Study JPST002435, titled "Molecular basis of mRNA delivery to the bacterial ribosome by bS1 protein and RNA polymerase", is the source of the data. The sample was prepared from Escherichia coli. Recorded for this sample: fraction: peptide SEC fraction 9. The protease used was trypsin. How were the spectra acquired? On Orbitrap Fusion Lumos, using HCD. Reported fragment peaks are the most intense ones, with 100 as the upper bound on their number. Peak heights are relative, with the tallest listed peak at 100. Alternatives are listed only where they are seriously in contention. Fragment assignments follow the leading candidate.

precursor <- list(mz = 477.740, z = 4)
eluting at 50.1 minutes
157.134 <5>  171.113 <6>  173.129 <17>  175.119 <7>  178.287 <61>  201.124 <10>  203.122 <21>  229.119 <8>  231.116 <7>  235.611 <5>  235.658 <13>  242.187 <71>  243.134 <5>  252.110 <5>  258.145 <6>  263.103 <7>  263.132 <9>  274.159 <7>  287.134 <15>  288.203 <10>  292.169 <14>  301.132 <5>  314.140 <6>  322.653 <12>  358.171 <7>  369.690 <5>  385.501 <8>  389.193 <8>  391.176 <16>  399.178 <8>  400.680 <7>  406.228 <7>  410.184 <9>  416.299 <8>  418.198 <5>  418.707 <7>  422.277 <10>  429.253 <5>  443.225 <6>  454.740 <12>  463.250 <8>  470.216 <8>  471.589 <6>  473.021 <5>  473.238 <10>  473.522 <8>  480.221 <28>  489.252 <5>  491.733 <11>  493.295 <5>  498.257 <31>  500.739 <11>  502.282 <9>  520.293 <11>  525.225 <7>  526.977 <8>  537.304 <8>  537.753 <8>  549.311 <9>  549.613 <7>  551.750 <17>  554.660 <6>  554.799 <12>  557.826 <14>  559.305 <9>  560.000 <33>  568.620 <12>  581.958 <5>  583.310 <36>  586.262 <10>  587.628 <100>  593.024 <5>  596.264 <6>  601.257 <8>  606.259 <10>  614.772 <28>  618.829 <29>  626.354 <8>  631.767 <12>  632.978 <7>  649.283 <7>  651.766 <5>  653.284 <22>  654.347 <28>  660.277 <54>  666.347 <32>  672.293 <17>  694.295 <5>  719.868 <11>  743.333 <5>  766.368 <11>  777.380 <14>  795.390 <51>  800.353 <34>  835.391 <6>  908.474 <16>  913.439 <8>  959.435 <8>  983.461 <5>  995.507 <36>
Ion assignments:
171.113  internal GL
173.129  internal LS-CO
201.124  internal LS
235.611  b5++
243.134  internal LE
252.110  internal GGH
258.145  internal GLS
301.132  b6++
389.193  y6-H2O++
399.178  b4
400.680  b9++
422.277  y3
454.740  y7++
470.216  b5
473.238  precursor-H2O++++
489.252  y8-H2O++
491.733  b11-H2O++
498.257  y8++
500.739  b11++
537.304  y4
549.613  y15+++
554.799  y9++
568.620  y16+++
583.310  y10++
587.628  y17+++
601.257  b6
618.829  y11++
654.347  y12++
666.347  y5
672.293  b7
719.868  y13++
743.333  b8
777.380  y6-H2O
795.390  y6
800.353  b9
908.474  y7
913.439  b10
995.507  y8
Peptide call: FGGHAMAAGLSLEEDKFK - 99%
PTMs: none
Chemical formula: C85H130N22O26S
Calculated mass: 1906.9247 Da
Bond coverage: 15 of 17
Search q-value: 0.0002
Organism: Escherichia coli
Observed mass: 1906.931 Da
Residues whose order the peaks leave open: K16-K18